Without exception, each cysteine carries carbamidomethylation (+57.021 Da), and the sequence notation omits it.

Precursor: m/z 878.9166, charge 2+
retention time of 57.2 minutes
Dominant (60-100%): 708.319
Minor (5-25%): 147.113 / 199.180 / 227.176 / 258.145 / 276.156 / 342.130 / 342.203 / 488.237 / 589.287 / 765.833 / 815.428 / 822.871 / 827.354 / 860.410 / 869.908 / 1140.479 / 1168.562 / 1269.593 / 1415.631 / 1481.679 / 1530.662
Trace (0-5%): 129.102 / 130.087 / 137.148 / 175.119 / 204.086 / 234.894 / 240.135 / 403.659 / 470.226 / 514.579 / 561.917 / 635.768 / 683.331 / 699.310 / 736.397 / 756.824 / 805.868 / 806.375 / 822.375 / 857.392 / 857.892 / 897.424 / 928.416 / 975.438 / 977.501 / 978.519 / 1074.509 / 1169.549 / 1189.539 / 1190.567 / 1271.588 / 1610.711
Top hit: LLDPEDVDRDTPDEK
Confidence in the match: almost certain
Mods: none; Elemental formula: C73H117N19O31; Theoretical neutral mass: 1755.8163 Da; Error: +1.3 ppm; Share of listed intensity explained: 84%; Bond coverage: 11 of 14; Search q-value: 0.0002; Protein: Vab-10 (WBGene00097822, A0A2A6BT21); Organism: Pristionchus pacificus; Measured neutral mass: 1755.819 Da; Order taken from the database: P4-E5, R9-D10, P12-D13
Annotation:
m/z 147.113: y1
m/z 276.156: y2
m/z 488.237: y4
m/z 589.287: y5
m/z 860.410: y7
m/z 975.438: y8
m/z 1074.509: y9
m/z 1189.539: y10
m/z 1415.631: y12
m/z 708.319: y12^2+
m/z 1530.662: y13
m/z 765.833: y13^2+
m/z 822.375: y14^2+
m/z 227.176: b2
m/z 342.203: b3
m/z 683.331: b6
m/z 897.424: b8
m/z 1168.562: b10
m/z 1269.593: b11
m/z 1481.679: b13
m/z 1610.711: b14
m/z 805.868: b14^2+
m/z 129.102: y1-H2O
m/z 130.087: y1-NH3
m/z 258.145: y2-H2O
m/z 470.226: y4-H2O
m/z 699.310: y12-H2O^2+
m/z 756.824: y13-H2O^2+
m/z 199.180: a2
m/z 869.908: p-H2O^2+
m/z 342.130: int. DPE
m/z 806.375: b14^2+ iso1
m/z 822.871: y14^2+ iso1

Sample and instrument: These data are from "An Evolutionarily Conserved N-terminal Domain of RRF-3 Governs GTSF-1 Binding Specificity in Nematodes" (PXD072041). The study's record names Caenorhabditis briggsae and Pristionchus pacificus. Recorded for this sample: material: whole animals (gravid adults); genotype: wild type; treatment: IgG control (rabbit IgG); time: adult; extract: immunoprecipitation. Protease used: trypsin. Precursors were fragmented using HCD; instrument: Q Exactive Plus.